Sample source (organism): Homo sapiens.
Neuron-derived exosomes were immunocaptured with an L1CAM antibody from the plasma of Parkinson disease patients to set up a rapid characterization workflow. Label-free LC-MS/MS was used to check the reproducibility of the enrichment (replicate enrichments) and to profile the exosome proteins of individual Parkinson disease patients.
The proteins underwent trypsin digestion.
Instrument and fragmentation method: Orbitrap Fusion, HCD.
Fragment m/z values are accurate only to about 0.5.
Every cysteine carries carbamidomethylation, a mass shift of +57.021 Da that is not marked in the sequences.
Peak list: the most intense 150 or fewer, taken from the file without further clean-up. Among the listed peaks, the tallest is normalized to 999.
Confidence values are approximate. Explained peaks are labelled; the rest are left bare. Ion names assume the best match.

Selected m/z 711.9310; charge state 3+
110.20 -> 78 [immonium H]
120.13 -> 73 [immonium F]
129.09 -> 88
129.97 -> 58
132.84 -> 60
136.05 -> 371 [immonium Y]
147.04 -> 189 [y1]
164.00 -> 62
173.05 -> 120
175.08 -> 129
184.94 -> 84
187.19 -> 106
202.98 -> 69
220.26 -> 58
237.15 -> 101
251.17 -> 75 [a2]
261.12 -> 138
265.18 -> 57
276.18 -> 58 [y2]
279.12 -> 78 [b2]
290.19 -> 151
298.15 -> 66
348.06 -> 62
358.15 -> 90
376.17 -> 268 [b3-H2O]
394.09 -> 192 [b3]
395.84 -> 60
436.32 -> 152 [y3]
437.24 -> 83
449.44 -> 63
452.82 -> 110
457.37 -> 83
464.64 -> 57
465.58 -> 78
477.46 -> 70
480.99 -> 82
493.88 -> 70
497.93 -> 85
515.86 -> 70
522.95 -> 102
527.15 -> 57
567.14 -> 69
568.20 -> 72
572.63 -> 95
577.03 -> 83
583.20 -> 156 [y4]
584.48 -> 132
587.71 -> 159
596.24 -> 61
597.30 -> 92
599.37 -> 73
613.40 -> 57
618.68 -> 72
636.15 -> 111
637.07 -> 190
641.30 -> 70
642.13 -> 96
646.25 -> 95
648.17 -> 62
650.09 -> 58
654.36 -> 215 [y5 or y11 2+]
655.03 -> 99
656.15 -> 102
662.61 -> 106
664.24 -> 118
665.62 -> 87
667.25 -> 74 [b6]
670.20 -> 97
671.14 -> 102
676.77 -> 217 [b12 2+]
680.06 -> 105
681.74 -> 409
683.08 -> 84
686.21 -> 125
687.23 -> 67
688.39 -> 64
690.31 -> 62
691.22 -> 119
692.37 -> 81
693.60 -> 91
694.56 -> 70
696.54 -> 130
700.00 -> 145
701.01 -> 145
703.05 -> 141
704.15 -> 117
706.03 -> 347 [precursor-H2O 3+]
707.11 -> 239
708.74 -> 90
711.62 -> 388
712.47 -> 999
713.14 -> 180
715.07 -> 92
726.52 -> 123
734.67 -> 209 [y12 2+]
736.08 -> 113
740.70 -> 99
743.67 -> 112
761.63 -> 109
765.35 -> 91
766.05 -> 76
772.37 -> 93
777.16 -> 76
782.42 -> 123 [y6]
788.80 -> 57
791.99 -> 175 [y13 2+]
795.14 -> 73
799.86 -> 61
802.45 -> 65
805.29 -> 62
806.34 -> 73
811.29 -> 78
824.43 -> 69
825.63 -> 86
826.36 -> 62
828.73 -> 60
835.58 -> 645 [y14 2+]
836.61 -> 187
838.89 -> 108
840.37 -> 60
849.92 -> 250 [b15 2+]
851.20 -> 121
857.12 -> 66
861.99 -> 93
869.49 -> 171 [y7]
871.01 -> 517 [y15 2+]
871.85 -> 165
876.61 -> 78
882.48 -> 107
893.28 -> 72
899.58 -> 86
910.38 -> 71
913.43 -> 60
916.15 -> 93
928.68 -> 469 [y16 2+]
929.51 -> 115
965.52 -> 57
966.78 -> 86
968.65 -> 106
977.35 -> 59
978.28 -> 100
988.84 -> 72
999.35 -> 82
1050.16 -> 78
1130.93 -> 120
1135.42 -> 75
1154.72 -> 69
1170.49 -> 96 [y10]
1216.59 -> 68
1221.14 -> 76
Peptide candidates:
- [Formyl]-YSDASDCHGEDSQAFCEK: 0.80
- YS[Formyl]DASDCHGEDSQAFCEK: 0.05